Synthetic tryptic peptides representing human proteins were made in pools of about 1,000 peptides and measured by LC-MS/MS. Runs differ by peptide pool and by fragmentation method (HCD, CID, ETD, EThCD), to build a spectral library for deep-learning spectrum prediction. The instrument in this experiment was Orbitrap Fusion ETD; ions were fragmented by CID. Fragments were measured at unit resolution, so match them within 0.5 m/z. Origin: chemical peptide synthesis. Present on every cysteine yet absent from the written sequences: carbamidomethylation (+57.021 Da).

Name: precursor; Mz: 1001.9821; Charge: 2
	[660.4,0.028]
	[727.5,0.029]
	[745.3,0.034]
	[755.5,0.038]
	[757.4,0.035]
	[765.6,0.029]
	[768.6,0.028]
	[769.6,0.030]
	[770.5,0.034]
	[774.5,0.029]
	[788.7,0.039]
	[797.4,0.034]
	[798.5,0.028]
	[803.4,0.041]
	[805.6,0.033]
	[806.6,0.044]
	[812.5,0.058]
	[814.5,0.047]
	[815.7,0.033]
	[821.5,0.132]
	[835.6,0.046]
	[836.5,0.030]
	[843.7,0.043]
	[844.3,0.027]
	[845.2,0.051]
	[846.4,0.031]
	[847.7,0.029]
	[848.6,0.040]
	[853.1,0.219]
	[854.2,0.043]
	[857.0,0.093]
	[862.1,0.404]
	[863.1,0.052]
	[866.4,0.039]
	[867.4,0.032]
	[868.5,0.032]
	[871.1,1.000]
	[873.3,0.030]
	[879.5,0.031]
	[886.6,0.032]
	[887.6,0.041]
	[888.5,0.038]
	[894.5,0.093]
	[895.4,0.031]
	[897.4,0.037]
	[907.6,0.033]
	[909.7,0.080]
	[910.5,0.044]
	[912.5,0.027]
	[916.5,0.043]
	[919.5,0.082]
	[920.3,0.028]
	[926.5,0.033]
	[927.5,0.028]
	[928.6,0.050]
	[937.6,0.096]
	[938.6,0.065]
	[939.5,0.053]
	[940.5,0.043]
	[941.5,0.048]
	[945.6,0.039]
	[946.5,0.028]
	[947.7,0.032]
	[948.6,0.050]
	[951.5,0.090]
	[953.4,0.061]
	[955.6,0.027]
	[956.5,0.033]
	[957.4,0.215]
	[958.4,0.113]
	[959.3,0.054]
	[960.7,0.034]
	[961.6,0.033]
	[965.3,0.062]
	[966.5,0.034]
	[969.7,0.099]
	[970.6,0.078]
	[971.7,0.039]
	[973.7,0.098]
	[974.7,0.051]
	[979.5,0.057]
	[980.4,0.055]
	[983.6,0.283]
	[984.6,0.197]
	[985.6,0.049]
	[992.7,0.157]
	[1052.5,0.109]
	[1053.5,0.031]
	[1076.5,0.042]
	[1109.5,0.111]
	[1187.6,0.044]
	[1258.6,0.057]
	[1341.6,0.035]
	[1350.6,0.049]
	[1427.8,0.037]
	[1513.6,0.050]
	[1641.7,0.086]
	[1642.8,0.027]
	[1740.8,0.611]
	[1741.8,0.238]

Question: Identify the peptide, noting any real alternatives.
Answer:
1) LAEGGSTEAHVGPGSYQVPF: 99%

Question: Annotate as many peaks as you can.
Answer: 797.4 y7+, 894.5 y8+, 951.5 y9+, 1187.6 y11+, 1258.6 y12+, 745.3 b8+, 953.4 b10+, 1052.5 b11+, 1109.5 b12+, 1350.6 b15+, 1513.6 b16+, 1641.7 b17+, 821.5 b17++, 1740.8 b18+, 871.1 b18++, 919.5 b19++, 862.1 b18-H2O++, 992.7 parent-H2O++, 895.4 y8+ M+1, 1053.5 b11+ M+1, 1642.8 b17+ M+1, 1741.8 b18+ M+1

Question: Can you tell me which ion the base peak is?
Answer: The signal at m/z 871.1 is annotated b18++: the first 18 residues (LAEGGSTEAHVGPGSYQV), charge 2+.